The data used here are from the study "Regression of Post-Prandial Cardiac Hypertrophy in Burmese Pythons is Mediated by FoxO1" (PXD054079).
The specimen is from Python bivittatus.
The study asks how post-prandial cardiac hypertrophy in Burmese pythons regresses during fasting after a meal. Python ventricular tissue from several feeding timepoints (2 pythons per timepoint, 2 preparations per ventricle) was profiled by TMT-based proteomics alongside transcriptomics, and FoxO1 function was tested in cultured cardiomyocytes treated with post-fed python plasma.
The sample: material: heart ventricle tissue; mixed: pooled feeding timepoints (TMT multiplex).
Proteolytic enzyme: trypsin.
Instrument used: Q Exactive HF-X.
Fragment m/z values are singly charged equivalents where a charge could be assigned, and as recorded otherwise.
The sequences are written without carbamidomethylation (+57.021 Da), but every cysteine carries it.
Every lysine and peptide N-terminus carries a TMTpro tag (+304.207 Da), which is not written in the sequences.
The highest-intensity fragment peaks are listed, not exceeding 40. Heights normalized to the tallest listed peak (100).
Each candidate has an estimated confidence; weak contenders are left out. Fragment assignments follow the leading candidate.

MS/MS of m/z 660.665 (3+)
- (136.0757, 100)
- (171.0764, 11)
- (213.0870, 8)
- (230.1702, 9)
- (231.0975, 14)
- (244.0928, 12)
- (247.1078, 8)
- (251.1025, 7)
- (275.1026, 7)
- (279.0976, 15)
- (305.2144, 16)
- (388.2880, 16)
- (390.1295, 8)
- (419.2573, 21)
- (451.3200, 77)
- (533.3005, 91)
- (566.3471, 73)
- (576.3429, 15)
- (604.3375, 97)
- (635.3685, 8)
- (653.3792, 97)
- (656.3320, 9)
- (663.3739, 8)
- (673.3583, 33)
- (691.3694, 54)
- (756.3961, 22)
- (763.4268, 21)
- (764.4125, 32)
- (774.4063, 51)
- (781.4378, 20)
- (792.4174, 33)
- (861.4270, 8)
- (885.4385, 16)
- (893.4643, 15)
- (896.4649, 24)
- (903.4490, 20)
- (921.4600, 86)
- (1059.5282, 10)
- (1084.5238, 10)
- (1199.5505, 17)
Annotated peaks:
ion	m/z
y1	451.3200
y2	566.3471
y3	653.3792
y4	781.4378
y5	896.4649
y6	1059.5282
b1	419.2573
b2	533.3005
b3	604.3375
b4	691.3694
b5	792.4174
b6	921.4600
b7	1084.5238
b8	1199.5505
y3-H2O	635.3685
y4-H2O	763.4268
y4-NH3	764.4125
b4-H2O	673.3583
b5-H2O	774.4063
b6-H2O	903.4490
a3	576.3429
a4	663.3739
a6	893.4643
TE-H2O internal	213.0870
TE internal	231.0975
DQ internal	244.0928
YD-CO internal	251.1025
YD internal	279.0976
immonium Y	136.0757
intact tag	305.2144
Rank 1: NNASTEYDQSDK (near certain)
Modified residues: only the fixed ones; Formula: C70[13C]14H132N18[15N]4O32; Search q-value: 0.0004; Source protein: Large ribosomal subunit protein uL3 (RPL3, A0A9F2QTE8); Organism: Python bivittatus; Observed mass: 1978.973 Da; Order not fixed by the main ion series: none